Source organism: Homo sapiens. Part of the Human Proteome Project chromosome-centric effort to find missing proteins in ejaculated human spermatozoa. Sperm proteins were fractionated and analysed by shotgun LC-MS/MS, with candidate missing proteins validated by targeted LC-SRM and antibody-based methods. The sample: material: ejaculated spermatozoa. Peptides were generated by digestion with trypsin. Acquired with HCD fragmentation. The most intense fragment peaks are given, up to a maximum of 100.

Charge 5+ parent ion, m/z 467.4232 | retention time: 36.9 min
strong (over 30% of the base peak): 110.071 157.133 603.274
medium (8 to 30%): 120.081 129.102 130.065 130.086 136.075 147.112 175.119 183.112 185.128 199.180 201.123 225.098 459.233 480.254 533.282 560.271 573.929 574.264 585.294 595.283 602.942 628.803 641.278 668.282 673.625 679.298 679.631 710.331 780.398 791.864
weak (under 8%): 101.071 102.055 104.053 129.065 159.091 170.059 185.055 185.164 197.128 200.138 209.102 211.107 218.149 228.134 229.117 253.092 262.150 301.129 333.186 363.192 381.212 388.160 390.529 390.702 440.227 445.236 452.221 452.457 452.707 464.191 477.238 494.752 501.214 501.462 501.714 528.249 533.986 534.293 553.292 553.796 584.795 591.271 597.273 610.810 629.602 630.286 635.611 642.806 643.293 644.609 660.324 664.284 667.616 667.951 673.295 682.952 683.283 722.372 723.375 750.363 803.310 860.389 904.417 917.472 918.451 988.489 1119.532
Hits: {"ALLN[Deamidated]NSHYYHMAHGKDFASR": 0.50, "ALLNN[Deamidated]SHYYHMAHGKDFASR": 0.45}
Localization is not certain.
From protein: Dihydrolipoyl dehydrogenase, mitochondrial (DLD, P09622)
Protein's organism: Homo sapiens
Measured neutral mass: 2332.080 Da
Ions assigned, assuming the first:
| m/z | ion |
|---|---|
| 157.133 | a2 |
| 110.071 | imm(H) |
| 603.274 | y15+++ 13C |
| 602.942 | y15+++ |
| 679.631 | y17+++ 13C |
| 780.398 | y7 |
| 185.128 | b2 |
| 791.864 | y13++ |
| 459.233 | y8++ |
| 120.081 | imm(F) |
| 679.298 | y17+++ |
| 480.254 | y4 |
| 710.331 | y12++ |
| 595.283 | y5 |
| 175.119 | y1 |
| 136.075 | imm(Y) |
| 574.264 | y14+++ 13C |
| 225.098 | internal SH |
| 573.929 | y14+++ |
| 628.803 | y11++ |
| 201.123 | internal LN[Deamidated]-CO |
| 560.271 | y10++ |
| 494.752 | y9++ |
| 229.117 | internal LN[Deamidated] |
| 333.186 | y3 |
| 988.489 | y9 |
| 723.375 | y6 |
| 528.249 | y13+++ |
| 673.295 | b11++ |
| 860.389 | y14++ |
| 301.129 | internal HY |
| 390.702 | y7++ |
| 388.160 | internal SHY |
| 464.191 | internal HYY |
| 262.150 | y2 |
| 104.053 | imm(M) |
| 209.102 | internal AH |
| 1119.532 | y10 |